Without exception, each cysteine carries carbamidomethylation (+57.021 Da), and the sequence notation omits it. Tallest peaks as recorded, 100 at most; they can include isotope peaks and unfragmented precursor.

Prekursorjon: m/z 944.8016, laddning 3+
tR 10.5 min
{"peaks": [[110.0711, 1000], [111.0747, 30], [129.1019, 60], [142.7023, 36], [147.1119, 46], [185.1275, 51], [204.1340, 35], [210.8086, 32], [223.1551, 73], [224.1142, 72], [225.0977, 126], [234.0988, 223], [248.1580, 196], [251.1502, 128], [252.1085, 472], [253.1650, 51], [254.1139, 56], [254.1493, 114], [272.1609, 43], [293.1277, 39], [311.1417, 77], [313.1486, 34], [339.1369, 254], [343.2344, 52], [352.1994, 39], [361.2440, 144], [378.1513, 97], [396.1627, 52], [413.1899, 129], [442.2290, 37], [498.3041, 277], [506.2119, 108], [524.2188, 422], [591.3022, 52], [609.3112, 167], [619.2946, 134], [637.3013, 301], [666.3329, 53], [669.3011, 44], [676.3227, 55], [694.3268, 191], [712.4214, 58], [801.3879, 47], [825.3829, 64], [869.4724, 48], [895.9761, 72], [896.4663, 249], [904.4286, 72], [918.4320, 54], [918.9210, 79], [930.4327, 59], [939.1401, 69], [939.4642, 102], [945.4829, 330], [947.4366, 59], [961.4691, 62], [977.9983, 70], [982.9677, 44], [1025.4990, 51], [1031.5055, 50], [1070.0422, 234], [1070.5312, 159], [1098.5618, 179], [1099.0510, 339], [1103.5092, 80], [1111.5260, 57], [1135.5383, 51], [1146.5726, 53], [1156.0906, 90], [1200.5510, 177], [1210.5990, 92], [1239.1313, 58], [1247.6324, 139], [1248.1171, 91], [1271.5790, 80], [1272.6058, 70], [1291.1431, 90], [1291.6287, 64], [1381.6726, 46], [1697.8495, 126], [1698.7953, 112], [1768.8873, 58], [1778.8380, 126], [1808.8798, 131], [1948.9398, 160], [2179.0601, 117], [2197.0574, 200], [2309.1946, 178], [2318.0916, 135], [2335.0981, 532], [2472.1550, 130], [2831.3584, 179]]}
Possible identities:
  GGHSGQLGPSSVAPSFRPEDELEHLTK (confidence 0.99)
PTMs: none | Theoretical neutral mass: 2831.3838 Da | Error: -0.3 ppm | Explained intensity: 62% | Bonds covered: 15 of 26 | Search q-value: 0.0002 | Precursor neutral mass: 2831.383 Da
Fragment annotation:
110.0711	imm(H)
2335.0981	b23
252.1085	b3
524.2188	b6
637.3013	b7
498.3041	y4
339.1369	b4
1070.0422	y19^2
234.0988	b3-H2O
248.1580	y2
694.3268	b8
1098.5618	y20^2
2309.1946	y21
609.3112	a7
361.2440	y3
1247.6324	y23^2
2318.0916	b23-NH3
619.2946	b7-H2O
2472.1550	b24
251.1502	HL internal
225.0977	HS internal
1697.8495	y14
2179.0601	y20-NH3
506.2119	b6-H2O
378.1513	b5-H2O
1210.5990	y10
1291.1431	y24^2
223.1551	HL-CO internal
224.1142	a3
977.9983	y17^2
939.1401	prec-NH3^3
129.1019	y1-H2O
947.4366	b11-H2O
1768.8873	y15
1239.1313	y23-NH3^2
676.3227	b8-H2O
1146.5726	y21-NH3^2
666.3329	a8
396.1627	b5
343.2344	y3-H2O
1135.5383	b13
869.4724	y7
147.1119	y1
352.1994	HLT internal
442.2290	PSSVA internal
111.0747	imm(H)+i

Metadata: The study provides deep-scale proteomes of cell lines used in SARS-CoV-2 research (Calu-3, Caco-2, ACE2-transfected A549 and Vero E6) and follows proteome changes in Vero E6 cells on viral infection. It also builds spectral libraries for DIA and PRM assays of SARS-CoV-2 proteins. Enzymatic digestion was performed using trypsin. Data were collected on Orbitrap Fusion Lumos.